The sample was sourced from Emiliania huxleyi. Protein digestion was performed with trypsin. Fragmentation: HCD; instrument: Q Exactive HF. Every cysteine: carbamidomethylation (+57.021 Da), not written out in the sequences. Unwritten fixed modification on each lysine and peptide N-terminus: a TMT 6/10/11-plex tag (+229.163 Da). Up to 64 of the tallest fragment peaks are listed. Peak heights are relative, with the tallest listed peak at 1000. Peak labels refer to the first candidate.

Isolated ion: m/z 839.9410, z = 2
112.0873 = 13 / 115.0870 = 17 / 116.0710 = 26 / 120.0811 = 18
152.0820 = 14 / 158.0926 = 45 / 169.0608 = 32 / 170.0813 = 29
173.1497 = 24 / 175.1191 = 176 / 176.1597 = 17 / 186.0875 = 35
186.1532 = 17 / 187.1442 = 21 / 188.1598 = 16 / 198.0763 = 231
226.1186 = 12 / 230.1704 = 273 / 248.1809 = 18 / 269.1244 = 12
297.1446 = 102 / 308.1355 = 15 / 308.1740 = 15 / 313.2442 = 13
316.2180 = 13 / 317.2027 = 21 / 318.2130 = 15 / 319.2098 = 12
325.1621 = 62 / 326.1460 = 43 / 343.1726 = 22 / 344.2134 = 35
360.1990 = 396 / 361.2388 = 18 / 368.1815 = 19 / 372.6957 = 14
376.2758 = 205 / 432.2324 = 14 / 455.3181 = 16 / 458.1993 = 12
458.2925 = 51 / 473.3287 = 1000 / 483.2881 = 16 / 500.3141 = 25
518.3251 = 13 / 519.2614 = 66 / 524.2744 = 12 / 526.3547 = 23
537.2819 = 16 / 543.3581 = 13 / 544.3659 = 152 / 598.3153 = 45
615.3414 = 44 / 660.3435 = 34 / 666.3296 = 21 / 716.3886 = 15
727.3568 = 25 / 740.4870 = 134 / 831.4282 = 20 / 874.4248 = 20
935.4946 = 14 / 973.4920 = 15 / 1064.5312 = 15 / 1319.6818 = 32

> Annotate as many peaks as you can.
imm R-NH3 = 112.09 | imm F = 120.08 | y1-NH3 = 158.09 | y1 = 175.12 | whole tag = 230.17 | a1 = 316.22 | y3-NH3 = 343.17 | b1 = 344.21 | y3 = 360.20 | y4-NH3 = 458.20 | b2-NH3 = 483.29 | b2 = 500.31 | b7-H2O 2+ = 537.28 | b3-NH3 = 598.32 | b3 = 615.34 | b9 2+ = 660.34 | b4-NH3 = 727.36 | precursor-NH3 2+ = 831.43 | b5-NH3 = 874.42 | y8 = 935.49 | b6-NH3 = 973.49 | y9 = 1064.53 | b9 = 1319.68

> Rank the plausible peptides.
NRDEFVTIDGQR - 0.99

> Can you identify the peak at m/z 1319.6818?
At m/z 1319.6818 the ion is b9, which denotes the first 9 residues (NRDEFVTID), charge 1+.

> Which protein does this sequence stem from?
AMP-dependent synthetase/ligase domain-containing protein (EMIHUDRAFT_459357, R1BZG5), residues 402 to 413; number of other genes with the same peptide: 2.

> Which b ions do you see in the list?
b1, b2, b3 and b9.